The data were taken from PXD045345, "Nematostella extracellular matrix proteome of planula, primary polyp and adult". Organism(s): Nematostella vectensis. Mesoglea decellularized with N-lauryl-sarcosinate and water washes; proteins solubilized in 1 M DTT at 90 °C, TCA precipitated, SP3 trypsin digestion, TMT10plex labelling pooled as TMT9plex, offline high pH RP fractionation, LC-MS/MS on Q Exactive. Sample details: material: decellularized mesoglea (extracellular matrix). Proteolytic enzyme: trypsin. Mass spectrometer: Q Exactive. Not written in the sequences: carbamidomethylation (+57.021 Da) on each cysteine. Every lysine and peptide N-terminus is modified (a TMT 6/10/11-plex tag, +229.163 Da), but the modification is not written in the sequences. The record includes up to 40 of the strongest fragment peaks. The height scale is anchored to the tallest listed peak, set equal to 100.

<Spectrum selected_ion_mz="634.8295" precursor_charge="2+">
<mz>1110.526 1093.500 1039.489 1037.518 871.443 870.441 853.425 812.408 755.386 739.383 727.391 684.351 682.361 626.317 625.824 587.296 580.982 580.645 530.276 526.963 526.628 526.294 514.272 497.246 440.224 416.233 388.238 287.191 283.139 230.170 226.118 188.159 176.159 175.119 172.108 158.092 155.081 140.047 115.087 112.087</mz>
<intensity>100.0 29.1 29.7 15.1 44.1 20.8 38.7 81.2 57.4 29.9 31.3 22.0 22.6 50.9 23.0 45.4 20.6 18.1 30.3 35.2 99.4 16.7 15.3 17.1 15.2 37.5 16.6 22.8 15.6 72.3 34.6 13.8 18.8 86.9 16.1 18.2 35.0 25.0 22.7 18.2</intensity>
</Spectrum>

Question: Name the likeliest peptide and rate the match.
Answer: GENGPAGPQGR [very high, 99%]

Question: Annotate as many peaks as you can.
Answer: 112.087 immonium R-NH3, 155.081 int(GP), 158.092 y1-NH3, 175.119 y1, 226.118 int(PQ), 230.170 cleaved tag, 283.139 int(GPQ), 287.191 b1, 388.238 a2, 416.233 b2, 440.224 y4-NH3, 497.246 y5-NH3, 514.272 y5, 530.276 b3, 587.296 b4, 625.824 parent-H2O^2+, 626.317 parent-NH3^2+, 682.361 y7, 684.351 b5, 727.391 a6, 739.383 y8, 755.386 b6, 812.408 b7, 853.425 y9, 1037.518 b9

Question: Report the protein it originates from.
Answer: Fibrillar collagen NC1 domain-containing protein (NEMVEDRAFT_v1g205652, A7S288), residues 353 to 363.

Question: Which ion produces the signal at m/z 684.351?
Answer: Ion: b5. m/z: 684.351. Corresponds to the first 5 residues (GENGP), charge 1+.